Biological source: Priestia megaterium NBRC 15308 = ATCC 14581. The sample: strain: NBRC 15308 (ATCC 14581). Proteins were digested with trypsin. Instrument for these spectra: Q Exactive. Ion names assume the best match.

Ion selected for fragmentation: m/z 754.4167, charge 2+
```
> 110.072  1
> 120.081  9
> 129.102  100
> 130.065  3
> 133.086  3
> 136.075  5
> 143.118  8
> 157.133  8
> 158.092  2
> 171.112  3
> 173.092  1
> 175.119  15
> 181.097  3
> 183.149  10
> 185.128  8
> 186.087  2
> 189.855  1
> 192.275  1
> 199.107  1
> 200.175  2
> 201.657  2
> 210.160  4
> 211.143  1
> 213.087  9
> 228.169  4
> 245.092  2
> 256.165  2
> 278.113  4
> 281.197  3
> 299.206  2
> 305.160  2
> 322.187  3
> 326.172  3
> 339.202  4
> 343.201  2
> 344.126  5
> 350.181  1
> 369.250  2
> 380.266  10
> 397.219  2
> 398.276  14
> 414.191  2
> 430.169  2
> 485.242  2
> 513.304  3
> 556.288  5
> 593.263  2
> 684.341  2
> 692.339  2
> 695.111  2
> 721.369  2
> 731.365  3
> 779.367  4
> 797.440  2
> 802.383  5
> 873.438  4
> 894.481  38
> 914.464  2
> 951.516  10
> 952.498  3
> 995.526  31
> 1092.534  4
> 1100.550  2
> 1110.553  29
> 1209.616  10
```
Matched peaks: 120.081 = immonium F | 136.075 = immonium Y | 143.118 = a2 | 158.092 = y1-NH3 | 171.112 = b2 | 175.119 = y1 | 181.097 = int(TP-H2O) | 183.149 = int(PL-CO) | 199.107 = int(TP) | 200.175 = int(KV-CO) | 211.143 = int(PL) | 228.169 = int(KV) | 281.197 = b3-H2O | 299.206 = b3 | 305.160 = y2-NH3 | 322.187 = y2 | 339.202 = int(PLQ) | 380.266 = b4-H2O | 398.276 = b4 | 485.242 = y3 | 513.304 = b5 | 556.288 = y4 | 684.341 = y5 | 797.440 = y6 | 894.481 = y7 | 995.526 = y8 | 1092.534 = y9-H2O | 1110.553 = y9 | 1209.616 = y10
Ranking:
1) GIKVDTPLQAYFR [99%]
Calculated monoisotopic mass: 1506.8195 Da
Precursor mass error: -0.4 ppm
Share of listed intensity explained: 52%
Backbone bonds with an ion: 11 of 12
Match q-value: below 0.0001
Source protein: FeS assembly protein SufB (sufB, A0A0B6ASY4)
Precursor neutral mass: 1506.819 Da